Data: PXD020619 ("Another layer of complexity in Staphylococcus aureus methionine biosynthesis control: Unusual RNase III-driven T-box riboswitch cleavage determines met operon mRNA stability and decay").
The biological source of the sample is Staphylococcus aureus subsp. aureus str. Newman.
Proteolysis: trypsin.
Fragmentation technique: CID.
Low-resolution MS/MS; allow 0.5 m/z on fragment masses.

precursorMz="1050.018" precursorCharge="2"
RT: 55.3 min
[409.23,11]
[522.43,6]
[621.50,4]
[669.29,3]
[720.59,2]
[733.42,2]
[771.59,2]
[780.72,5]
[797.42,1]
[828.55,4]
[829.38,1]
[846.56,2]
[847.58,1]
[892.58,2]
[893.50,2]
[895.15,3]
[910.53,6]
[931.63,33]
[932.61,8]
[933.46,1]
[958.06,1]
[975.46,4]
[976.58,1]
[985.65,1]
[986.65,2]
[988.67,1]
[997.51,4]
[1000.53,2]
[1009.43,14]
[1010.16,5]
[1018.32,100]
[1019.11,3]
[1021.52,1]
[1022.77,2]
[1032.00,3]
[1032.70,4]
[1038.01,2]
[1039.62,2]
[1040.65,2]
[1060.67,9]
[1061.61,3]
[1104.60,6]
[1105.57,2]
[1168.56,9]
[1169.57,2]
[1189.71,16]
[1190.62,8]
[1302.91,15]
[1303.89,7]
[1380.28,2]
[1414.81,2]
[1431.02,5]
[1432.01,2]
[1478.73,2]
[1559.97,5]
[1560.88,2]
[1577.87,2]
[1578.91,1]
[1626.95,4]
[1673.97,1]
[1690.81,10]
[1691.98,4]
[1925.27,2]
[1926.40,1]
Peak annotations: 409.23 is y3+, 522.43 is y4+, 621.50 is y5+, 720.59 is y6+, 931.63 is y8+, 1060.67 is y9+, 1189.71 is y10+, 1302.91 is y11+, 1431.02 is y12+, 1559.97 is y13+, 780.72 is y13++, 895.15 is y15++, 669.29 is b5+, 797.42 is b6+, 910.53 is b7+, 1039.62 is b8+, 1168.56 is b9+, 1478.73 is b12+, 1577.87 is b13+, 1690.81 is b14+, 892.58 is b7-H2O+, 1021.52 is b8-H2O+, 932.61 is y8+ isotope, 1061.61 is y9+ isotope, 1169.57 is b9+ isotope, 1190.62 is y10+ isotope, 1303.89 is y11+ isotope, 1432.01 is y12+ isotope, 1578.91 is b13+ isotope, 1691.98 is b14+ isotope
Putative peptide: YM(+15.99)NDEKIEEPNVVLPHR
Assignment confidence: firm, 99%
Formula: C91H143N25O30S; Monoisotopic mass: 2098.0153 Da; Share of listed intensity explained: 50%; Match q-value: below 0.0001; Observed mass: 2098.021 Da; Residues whose order the peaks leave open: Y1-M2, N3-D4, P10-N11, P15-R17